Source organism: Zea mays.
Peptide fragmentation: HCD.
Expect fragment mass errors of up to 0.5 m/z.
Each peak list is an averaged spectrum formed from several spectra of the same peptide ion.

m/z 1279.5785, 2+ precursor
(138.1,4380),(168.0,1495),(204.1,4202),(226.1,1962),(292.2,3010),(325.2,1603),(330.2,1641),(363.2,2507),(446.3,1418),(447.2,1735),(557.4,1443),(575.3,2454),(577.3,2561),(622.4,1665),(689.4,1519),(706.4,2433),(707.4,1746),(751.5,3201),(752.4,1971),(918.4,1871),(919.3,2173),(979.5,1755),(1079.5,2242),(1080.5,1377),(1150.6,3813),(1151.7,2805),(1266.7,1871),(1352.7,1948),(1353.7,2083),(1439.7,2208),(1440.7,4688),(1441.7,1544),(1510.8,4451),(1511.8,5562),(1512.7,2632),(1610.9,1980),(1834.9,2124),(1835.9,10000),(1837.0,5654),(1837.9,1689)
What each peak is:
292.2 b3
363.2 b4
577.3 b6-H2O
622.4 y5
706.4 b7-H2O
751.5 y6
752.4 y6 M+1
918.4 y17²⁺
1079.5 y9
1080.5 y9 M+1
1150.6 y10
1151.7 y10 M+1
1352.7 y12
1439.7 y13
1510.8 y14
1834.9 y17
Ranking:
- SGFAMTEPQVASSDATNIEC[+57.0215]SISR 90%
Modifications: carbamidomethylation on C20
Molecular formula: C104H168N30O41S2
Theoretical neutral mass: 2557.1425 Da
Matched intensity: 37%
Backbone bonds with an ion: 10 of 23
Residues whose order the peaks leave open: S1-F3, M5-E7, P8-V10, S13-D14, T16-I18, C20-R24